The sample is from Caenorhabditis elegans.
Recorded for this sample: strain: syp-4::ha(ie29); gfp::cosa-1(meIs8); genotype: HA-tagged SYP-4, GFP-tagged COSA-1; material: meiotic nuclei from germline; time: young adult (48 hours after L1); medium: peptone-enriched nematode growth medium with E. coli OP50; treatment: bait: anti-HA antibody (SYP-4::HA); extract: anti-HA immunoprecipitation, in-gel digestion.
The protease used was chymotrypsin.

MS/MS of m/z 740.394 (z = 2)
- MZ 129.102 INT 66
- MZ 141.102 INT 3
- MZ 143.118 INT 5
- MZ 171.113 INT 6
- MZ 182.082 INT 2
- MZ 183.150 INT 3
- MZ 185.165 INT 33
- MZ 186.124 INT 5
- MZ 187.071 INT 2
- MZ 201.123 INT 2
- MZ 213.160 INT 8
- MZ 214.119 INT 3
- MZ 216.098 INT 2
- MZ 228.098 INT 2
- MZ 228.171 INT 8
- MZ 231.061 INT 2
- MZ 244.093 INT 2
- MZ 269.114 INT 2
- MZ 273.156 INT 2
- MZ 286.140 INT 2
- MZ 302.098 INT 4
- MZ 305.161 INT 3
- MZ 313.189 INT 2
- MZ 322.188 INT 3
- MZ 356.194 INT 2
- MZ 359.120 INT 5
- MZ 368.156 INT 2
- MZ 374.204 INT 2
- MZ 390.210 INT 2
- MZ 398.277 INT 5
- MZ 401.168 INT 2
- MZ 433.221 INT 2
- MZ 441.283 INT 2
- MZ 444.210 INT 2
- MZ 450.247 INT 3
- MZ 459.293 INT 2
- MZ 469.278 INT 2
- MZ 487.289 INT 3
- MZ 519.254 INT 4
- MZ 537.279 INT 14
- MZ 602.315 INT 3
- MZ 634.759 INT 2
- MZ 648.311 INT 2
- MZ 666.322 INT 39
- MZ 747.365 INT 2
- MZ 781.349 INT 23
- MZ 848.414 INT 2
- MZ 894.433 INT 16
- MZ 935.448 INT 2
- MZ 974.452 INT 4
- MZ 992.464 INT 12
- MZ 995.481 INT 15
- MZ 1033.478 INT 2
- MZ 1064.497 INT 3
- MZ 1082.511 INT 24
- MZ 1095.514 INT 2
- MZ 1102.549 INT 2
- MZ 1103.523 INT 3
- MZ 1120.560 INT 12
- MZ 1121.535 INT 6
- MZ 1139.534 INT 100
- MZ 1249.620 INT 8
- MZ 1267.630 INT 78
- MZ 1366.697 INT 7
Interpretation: IVKGSTIDESQRF (confident, 99%)
Chemical formula: C64H106N18O22; Calculated mass: 1478.7729 Da; Intensity explained: 68%; Backbone bonds with an ion: 11 of 12; From protein: 32 kDa beta-galactoside-binding lectin (lec-1, P36573); Taxon: Caenorhabditis elegans; Observed mass: 1478.773 Da; Residues whose order the peaks leave open: R12-F13
Peak annotations: 322.19 is y2 | 450.25 is y3 | 537.28 is y4 | 666.32 is y5 | 781.35 is y6 | 894.43 is y7 | 995.48 is y8 | 1082.51 is y9 | 1139.53 is y10 | 1267.63 is y11 | 1366.70 is y12 | 213.16 is b2 | 398.28 is b4 | 305.16 is y2-NH3 | 433.22 is y3-NH3 | 648.31 is y5-H2O | 1064.50 is y9-H2O | 1249.62 is y11-H2O | 185.17 is a2 | 186.12 is internal KG | 216.10 is internal SQ | 228.17 is internal VK | 273.16 is internal KGS | 374.20 is internal KGST